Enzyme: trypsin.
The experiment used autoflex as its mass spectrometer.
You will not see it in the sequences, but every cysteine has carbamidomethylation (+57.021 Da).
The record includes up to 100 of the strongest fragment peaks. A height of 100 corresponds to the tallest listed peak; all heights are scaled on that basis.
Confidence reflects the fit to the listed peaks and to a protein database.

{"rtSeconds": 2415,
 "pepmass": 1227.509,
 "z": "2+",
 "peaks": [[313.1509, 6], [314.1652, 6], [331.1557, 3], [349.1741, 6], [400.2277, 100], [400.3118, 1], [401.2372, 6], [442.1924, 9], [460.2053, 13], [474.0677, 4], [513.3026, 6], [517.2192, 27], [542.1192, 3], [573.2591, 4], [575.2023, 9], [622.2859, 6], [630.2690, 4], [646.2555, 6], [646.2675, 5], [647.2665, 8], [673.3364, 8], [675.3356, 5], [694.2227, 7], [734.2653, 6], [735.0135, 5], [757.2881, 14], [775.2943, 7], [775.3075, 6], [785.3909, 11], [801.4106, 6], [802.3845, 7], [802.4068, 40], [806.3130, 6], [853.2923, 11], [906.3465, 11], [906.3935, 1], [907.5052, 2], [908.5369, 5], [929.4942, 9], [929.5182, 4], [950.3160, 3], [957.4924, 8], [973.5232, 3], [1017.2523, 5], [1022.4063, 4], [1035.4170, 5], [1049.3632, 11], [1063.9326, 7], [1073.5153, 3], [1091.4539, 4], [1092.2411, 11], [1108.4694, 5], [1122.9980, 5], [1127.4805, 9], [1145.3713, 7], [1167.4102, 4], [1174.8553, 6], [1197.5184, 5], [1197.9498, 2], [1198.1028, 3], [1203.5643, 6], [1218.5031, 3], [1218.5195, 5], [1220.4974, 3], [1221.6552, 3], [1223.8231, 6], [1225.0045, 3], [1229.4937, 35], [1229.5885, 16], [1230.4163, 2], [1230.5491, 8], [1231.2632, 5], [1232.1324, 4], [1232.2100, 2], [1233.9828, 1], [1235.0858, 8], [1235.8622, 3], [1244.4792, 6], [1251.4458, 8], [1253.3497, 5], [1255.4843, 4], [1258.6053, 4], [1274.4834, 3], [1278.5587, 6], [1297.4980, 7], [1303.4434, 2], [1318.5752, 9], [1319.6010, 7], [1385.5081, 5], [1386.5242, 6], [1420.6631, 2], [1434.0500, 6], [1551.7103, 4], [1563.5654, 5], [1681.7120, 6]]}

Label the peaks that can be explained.
y3 +PQR = 400.2277; y5 +CI = 673.3364; y6 +Q = 801.4106; y8 +GV = 957.4924; y10 +MD = 1203.5643; y11 +D = 1318.5752; b3 +TTQ = 331.1557; b4 +E = 460.2053; b5 +G = 517.2192; b6 +E = 646.2675; b7 +E = 775.3075; b8 +M = 906.3465; b11 +ETD = 1251.4458; b3-H2O = 313.1509; b4-H2O = 442.1924; b7-H2O = 757.2881; precursor-H2O(2+) = 1218.5031

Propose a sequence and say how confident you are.
TTQEGEEMETDMDGVQCIPQR
P(correct): 99%

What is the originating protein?
E3 ubiquitin-protein ligase HUWE1 (HUWE1, Q7Z6Z7), residues 484 to 504.